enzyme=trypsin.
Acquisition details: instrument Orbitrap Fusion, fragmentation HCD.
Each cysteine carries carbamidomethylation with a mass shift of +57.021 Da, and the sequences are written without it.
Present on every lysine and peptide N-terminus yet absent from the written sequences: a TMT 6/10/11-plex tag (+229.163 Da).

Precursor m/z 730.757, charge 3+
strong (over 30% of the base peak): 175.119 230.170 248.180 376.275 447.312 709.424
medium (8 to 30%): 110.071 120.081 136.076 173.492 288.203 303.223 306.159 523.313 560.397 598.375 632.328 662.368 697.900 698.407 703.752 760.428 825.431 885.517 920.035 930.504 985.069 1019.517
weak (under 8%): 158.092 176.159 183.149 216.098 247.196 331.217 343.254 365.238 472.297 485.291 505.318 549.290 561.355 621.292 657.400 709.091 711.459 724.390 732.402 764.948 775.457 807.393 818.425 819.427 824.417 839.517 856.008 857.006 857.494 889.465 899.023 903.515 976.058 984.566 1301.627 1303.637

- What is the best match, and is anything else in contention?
  TM[Oxidation]AILQIEAEKAELR
Confidence in the match: confident, 99%

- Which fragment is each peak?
  709.42 → prec-CH4SO+++
230.17 → intact tag
175.12 → y(1)
288.20 → y(2)
598.38 → b(4)-CH4SO
523.31 → y(7)++
662.37 → b(4)
303.22 → a(1)
839.52 → b(6)-CH4SO
485.29 → b(3)-CH4SO
331.22 → b(1)
549.29 → b(3)
158.09 → y(1)-NH3
857.01 → y(13)++
711.46 → b(5)-CH4SO
764.95 → y(11)++
903.52 → b(6)
775.46 → b(5)